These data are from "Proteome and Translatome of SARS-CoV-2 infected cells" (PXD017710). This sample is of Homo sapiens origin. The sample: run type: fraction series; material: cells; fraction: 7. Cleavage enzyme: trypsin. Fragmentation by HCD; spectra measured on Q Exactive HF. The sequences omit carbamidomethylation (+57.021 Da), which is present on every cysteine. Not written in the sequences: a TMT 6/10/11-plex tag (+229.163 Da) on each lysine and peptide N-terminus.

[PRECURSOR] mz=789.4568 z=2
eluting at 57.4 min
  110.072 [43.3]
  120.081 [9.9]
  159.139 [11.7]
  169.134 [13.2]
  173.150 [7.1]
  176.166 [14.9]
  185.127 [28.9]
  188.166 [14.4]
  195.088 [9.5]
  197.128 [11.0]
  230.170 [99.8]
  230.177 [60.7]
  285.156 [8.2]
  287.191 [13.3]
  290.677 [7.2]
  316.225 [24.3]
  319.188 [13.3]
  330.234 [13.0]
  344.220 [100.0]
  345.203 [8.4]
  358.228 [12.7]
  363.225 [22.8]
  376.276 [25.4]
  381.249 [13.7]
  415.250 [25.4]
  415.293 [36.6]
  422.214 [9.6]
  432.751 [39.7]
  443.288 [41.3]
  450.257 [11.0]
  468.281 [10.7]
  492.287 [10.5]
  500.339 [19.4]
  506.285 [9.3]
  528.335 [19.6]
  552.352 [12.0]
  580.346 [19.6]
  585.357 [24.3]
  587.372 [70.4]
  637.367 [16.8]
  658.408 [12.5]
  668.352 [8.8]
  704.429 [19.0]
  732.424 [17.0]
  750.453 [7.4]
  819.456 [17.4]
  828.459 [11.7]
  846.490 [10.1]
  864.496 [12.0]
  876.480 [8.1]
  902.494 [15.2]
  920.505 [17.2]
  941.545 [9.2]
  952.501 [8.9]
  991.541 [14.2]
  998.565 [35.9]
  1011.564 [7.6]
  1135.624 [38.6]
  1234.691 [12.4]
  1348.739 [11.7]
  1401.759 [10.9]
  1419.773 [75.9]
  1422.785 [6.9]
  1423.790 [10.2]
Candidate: GAGLGFSTAPNK (confidence 0.99)
Mods: only the fixed ones; Calculated mass: 1576.8979 Da; Mass error: +0.7 ppm; Bonds covered: 10 of 11; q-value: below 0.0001; Organism: Homo sapiens
Identified fragments:
| m/z | ion |
|---|---|
| 376.276 | y1 |
| 587.372 | y3 |
| 658.408 | y4 |
| 846.490 | y6 |
| 287.191 | b1 |
| 358.228 | b2 |
| 415.250 | b3 |
| 528.335 | b4 |
| 585.357 | b5 |
| 732.424 | b6 |
| 819.456 | b7 |
| 920.505 | b8 |
| 991.541 | b9 |
| 902.494 | b8-H2O |
| 330.234 | a2 |
| 500.339 | a4 |
| 704.429 | a6 |
| 120.081 | imm. F |
| 230.170 | tag ion |